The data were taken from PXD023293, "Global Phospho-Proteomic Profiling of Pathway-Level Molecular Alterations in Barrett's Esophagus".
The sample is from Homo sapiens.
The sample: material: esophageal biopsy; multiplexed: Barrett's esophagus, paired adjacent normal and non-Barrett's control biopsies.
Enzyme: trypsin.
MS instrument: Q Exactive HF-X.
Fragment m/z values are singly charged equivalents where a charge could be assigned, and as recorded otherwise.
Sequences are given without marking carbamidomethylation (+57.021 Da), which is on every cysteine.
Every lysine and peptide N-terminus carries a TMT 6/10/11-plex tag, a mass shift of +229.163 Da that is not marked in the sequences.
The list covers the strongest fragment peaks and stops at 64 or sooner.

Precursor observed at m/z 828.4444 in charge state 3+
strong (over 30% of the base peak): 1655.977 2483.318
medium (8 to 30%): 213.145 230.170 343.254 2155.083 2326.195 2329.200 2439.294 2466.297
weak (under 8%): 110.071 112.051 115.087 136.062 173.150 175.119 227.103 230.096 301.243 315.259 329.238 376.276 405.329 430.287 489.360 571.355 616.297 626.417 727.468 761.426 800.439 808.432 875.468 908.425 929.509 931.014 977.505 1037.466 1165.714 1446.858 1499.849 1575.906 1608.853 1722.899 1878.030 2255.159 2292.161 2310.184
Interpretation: VTTTENTIKENSTVMSNR, 90%
Mods: only the fixed ones
Calculated mass: 2482.3103 Da
Explained intensity: 51%
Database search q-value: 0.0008
From protein: Very large A-kinase anchor protein (CRYBG3, Q68DQ2)
Protein positions: 401-418
Observed mass: 2482.311 Da
Marked peaks: 175.119 [y1], 908.425 [y8], 1037.466 [y9], 1608.853 [y12], 1722.899 [y13], 2155.083 [y17], 329.238 [b1], 430.287 [b2], 761.426 [b5], 875.468 [b6], 1446.858 [b9], 1575.906 [b10], 1878.030 [b13], 2292.161 [b17-17], 301.243 [a1], 2483.318 [prec], 230.170 [intact tag]